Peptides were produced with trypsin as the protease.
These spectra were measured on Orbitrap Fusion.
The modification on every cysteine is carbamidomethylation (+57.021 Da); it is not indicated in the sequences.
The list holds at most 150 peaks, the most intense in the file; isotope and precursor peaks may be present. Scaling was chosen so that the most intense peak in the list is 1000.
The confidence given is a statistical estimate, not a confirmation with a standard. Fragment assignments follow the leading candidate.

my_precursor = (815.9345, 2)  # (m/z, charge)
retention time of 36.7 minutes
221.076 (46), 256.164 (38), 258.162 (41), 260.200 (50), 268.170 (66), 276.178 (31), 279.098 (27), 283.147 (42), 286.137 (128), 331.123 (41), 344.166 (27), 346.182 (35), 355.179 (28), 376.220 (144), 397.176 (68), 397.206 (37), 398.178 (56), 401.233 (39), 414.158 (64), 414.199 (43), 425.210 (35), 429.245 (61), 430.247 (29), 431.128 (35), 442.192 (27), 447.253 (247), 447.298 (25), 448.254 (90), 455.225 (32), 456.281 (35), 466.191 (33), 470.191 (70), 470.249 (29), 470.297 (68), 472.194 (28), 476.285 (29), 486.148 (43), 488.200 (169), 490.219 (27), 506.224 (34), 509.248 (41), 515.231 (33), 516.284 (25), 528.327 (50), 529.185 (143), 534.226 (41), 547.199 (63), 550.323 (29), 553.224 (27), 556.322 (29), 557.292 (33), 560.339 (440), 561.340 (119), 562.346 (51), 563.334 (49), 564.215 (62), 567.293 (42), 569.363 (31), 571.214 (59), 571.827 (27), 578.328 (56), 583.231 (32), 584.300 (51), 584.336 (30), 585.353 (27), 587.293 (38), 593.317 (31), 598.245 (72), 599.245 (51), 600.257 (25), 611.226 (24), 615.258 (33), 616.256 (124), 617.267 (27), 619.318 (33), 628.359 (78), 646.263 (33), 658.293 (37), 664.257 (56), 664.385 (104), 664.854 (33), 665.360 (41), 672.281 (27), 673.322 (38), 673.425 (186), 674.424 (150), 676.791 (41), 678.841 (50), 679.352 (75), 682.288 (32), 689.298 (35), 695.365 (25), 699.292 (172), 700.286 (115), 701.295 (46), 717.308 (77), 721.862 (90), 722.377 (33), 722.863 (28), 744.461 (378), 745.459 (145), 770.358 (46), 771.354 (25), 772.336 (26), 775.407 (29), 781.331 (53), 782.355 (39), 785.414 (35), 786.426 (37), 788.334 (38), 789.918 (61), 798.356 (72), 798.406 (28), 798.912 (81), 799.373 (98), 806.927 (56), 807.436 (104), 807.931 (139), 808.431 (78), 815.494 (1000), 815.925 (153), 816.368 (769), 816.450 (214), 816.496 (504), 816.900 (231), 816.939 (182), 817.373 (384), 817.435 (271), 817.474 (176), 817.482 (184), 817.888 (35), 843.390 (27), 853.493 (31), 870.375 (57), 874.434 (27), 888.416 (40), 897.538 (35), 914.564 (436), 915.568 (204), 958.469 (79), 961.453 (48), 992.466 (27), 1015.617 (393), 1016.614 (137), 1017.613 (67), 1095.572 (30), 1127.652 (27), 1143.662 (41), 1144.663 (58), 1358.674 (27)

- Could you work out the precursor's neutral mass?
  Neutral mass: 1629.854 Da; formula: (m/z − 1.00728) × 2.

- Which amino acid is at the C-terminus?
  Lysine, symbol K.

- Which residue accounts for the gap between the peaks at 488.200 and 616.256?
  The residue matching the gap of 128.056 is glutamine (Q), residue mass 128.059.

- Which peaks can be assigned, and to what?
  * 376.220 = y3+
* 447.253 = y4+
* 560.339 = y5+
* 673.425 = y6+
* 744.461 = y7+
* 914.564 = y9+
* 1015.617 = y10+
* 1143.662 = y11+
* 286.137 = b3+
* 488.200 = b5+
* 616.256 = b6+
* 717.308 = b7+
* 429.245 = y4-H2O+
* 897.538 = y9-NH3+
* 563.334 = y11-H2O++
* 664.854 = y13-NH3++
* 722.377 = y14-NH3++
* 470.191 = b5-H2O+
* 598.245 = b6-H2O+
* 699.292 = b7-H2O+
* 700.286 = b7-NH3+
* 798.356 = b8-H2O+
* 870.375 = b9-NH3+
* 806.927 = precursor-H2O++
* 807.436 = precursor-NH3++
* 256.164 = int(AAI)
* 331.123 = int(SDQ)
* 430.247 = y4-H2O+ isotope
* 448.254 = y4+ isotope
* 561.340 = y5+ isotope
* 562.346 = y5+ 2nd isotope
* 599.245 = b6-H2O+ isotope
* 665.360 = y13-NH3++ isotope
* 674.424 = y6+ isotope
* 701.295 = b7-NH3+ isotope
* 745.459 = y7+ isotope
* 807.931 = precursor-NH3++ isotope
* 808.431 = precursor-NH3++ 2nd isotope
* 915.568 = y9+ isotope
* 1016.614 = y10+ isotope
* 1017.613 = y10+ 2nd isotope
* 1144.663 = y11+ isotope

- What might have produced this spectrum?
  GLDSDQTVAAIIATQK, very high

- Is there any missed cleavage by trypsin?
  No missed sites.